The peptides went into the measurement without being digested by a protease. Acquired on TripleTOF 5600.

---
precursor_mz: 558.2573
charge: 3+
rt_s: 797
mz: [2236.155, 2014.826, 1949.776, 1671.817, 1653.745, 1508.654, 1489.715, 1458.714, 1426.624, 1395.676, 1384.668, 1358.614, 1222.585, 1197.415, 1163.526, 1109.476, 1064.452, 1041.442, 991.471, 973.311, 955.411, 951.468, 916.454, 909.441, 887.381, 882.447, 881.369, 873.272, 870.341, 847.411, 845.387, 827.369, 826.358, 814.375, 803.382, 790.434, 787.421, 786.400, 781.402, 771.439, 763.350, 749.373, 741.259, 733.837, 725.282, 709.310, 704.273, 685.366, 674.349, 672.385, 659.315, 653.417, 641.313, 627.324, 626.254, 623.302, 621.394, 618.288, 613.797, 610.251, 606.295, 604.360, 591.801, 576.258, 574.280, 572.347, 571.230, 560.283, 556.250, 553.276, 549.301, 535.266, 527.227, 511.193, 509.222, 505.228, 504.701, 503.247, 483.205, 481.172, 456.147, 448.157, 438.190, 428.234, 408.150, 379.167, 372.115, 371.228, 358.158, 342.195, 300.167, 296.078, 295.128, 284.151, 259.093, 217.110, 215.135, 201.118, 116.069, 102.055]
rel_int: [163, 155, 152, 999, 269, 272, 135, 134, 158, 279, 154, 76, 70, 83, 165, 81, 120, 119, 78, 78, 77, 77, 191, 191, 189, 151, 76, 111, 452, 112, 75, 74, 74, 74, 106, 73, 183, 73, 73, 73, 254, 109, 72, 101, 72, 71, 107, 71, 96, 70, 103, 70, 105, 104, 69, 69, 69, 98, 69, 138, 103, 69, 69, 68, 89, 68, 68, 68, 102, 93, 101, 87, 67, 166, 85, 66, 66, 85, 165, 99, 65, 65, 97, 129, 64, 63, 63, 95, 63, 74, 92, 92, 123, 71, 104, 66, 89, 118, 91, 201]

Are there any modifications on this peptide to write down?
None.

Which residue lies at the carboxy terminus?
It is glutamate (E).

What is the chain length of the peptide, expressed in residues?
Its length is 15 residues.

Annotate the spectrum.
b5+ = 511.193, b6+ +V = 610.251, b8+ +EM = 870.341, b10++ +KL = 556.250, b11++ +A = 591.801, b12++ +V = 641.313, b14++ +DE = 763.350, y2-H2O+ = 259.093, y7-NH3+ = 786.400, y8-H2O+ = 916.454, b14-NH3+ = 1508.654, imm E = 102.055

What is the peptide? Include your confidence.
GDNSHVEMKLAVDEE 99%